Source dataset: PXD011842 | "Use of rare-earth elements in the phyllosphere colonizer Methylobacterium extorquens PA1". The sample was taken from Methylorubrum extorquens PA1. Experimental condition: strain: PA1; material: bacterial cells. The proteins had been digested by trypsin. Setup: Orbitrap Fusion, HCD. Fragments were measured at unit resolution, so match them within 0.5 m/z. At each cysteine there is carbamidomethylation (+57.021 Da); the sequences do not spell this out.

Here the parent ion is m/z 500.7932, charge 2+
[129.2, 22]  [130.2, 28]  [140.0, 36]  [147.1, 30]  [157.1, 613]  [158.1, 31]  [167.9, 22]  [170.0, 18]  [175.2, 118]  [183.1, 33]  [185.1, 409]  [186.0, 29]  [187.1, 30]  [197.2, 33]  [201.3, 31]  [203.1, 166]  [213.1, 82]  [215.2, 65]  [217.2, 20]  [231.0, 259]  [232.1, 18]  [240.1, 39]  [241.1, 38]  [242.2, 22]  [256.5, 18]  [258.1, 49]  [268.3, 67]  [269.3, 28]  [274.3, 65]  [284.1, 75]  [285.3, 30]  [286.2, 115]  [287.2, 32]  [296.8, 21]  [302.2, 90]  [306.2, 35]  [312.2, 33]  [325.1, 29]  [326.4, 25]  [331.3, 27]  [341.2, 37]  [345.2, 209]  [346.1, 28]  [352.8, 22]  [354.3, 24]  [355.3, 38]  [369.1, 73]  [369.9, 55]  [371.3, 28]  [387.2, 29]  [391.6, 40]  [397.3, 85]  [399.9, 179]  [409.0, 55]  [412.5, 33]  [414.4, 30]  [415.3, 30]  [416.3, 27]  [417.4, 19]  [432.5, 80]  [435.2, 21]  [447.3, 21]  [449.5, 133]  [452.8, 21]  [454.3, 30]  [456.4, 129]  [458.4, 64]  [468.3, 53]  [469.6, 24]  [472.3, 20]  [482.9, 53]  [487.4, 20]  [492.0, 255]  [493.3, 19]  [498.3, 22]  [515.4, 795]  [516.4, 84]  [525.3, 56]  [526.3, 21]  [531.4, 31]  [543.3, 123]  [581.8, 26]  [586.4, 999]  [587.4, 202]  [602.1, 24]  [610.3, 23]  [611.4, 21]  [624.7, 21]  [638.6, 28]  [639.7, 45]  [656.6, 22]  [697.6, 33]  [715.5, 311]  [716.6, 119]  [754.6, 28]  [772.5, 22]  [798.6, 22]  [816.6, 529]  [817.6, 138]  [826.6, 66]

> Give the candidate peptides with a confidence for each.
ALTEAGLAVR - almost certain, 99%

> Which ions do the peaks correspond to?
586.4: y6; 515.4: y5; 157.1: a2 or y1-H2O; 816.6: y8; 185.1: b2; 715.5: y7; 492.0: prec-H2O++; 345.2: y3; 587.4: y6 iso1; 399.9: y8-H2O++; 817.6: y8 iso1; 456.4: y9-H2O++; 543.3: b6; 716.6: y7 iso1; 175.2: y1; 286.2: b3; 397.3: b4-H2O; 516.4: y5 iso1; 268.3: b3-H2O; 826.6: b9; 274.3: y2; 458.4: y4; 525.3: b6-H2O; 468.3: b5-H2O; 526.3: b6-H2O iso1

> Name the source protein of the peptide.
Bifunctional purine biosynthesis protein PurH (purH, A0AAX3W8S3), residues 44 to 53.

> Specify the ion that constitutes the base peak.
The ion y6 accounts for m/z 586.4: the last 6 residues (AGLAVR), charge 1+.